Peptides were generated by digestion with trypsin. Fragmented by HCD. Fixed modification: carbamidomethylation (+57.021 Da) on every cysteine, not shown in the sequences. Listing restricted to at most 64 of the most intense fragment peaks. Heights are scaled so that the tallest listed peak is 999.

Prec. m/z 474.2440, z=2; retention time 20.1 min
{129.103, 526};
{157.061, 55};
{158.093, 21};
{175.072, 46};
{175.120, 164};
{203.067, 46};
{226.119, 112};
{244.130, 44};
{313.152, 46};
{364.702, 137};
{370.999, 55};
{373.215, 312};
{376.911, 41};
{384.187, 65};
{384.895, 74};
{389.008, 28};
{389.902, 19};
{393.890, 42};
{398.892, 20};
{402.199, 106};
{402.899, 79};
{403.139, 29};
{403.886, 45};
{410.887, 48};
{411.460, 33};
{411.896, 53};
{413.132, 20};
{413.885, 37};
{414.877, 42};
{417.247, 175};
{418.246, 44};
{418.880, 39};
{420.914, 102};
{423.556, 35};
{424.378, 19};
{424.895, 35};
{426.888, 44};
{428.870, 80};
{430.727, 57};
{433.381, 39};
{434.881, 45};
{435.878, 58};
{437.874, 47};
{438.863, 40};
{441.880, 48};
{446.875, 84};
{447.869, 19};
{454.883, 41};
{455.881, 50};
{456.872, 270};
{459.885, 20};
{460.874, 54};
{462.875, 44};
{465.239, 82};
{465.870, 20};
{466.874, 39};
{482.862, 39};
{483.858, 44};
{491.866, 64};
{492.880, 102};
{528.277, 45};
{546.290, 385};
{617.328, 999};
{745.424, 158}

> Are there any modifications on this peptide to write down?
No, there is none to report.

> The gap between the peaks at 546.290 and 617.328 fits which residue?
With a residue mass of 71.037, alanine (A) matches the gap of 71.038.

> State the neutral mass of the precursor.
That works out to 946.473 Da: (m/z − 1.00728) × 2.

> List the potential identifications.
SDKAELER
Match confidence: 0.99

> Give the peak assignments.
mz,ion
158.093,y(1)-NH3
175.072,a(2)
175.120,y(1)
203.067,b(2)
244.130,int(DK)
313.152,b(3)-H2O
364.702,y(6)-NH3++
373.215,y(6)++
384.187,b(4)-H2O
402.199,b(4)
417.247,y(3)
430.727,y(7)++
465.239,precursor-H2O++
528.277,y(4)-H2O
546.290,y(4)
617.328,y(5)
745.424,y(6)

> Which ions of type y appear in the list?
y1, y3, y4, y5, y6 and y7.

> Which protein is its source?
Kinesin-like protein KIF16B (KIF16B, Q96L93), residues 625 to 632.